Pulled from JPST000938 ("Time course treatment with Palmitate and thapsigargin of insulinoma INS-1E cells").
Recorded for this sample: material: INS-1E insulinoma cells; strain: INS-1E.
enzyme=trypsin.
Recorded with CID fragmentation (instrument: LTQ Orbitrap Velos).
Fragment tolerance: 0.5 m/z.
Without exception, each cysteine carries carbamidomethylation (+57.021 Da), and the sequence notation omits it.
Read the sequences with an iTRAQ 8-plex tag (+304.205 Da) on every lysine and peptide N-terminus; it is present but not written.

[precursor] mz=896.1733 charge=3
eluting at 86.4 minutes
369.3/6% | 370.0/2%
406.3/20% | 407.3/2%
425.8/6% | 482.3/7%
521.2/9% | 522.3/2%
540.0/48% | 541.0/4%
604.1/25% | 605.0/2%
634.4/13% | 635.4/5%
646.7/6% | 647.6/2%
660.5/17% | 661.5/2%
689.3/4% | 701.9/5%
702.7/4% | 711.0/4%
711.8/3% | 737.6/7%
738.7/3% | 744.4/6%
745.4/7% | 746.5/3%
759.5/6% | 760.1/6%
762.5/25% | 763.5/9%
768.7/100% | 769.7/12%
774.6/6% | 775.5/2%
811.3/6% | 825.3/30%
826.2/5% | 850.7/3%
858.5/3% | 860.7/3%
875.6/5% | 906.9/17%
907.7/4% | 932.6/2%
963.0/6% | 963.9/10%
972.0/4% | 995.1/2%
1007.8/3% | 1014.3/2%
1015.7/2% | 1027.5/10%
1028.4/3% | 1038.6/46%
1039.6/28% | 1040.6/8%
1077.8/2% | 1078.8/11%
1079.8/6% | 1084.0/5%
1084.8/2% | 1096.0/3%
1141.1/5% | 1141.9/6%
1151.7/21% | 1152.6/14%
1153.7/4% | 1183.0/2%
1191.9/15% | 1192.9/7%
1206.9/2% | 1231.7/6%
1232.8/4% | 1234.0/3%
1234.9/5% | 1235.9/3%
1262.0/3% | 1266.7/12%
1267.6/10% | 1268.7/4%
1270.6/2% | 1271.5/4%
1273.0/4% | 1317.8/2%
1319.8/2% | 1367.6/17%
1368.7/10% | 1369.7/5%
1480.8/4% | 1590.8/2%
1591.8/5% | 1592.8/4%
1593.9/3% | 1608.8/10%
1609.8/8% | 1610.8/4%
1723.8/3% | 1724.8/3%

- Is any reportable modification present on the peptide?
  No, nothing to report.

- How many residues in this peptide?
  Number of residues: 17.

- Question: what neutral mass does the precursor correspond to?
  That works out to 2685.498 Da: (m/z − 1.00728) × 3.

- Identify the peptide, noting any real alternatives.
  #1 KLLDQLTDIYLQLDCAR, probability 99%

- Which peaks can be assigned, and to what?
  369.3 -> b1^2+, 406.3 -> y3, 407.3 -> y3 isotope, 521.2 -> y4, 522.3 -> y4 isotope, 540.0 -> b4^2+, 604.1 -> b5^2+, 634.4 -> y5, 635.4 -> y5 isotope, 660.5 -> b6^2+, 737.6 -> b1, 738.7 -> b1 isotope, 744.4 -> y6-H2O, 745.4 -> y6-NH3, 746.5 -> y6-NH3 isotope, 762.5 -> y6, 763.5 -> y6 isotope, 768.7 -> b8^2+, 825.3 -> b9^2+, 850.7 -> b2, 875.6 -> y7, 906.9 -> b10^2+, 963.9 -> b3, 1027.5 -> b12^2+, 1038.6 -> y8, 1039.6 -> y8 isotope, 1078.8 -> b4, 1079.8 -> b4 isotope, 1151.7 -> y9, 1152.6 -> y9 isotope, 1206.9 -> b5, 1266.7 -> y10, 1267.6 -> y10 isotope, 1367.6 -> y11, 1368.7 -> y11 isotope, 1480.8 -> y12, 1608.8 -> y13, 1609.8 -> y13 isotope, 1723.8 -> y14, 1724.8 -> y14 isotope

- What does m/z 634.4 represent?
  The peak at m/z 634.4 is y5: the last 5 residues (LDCAR), charge 1+.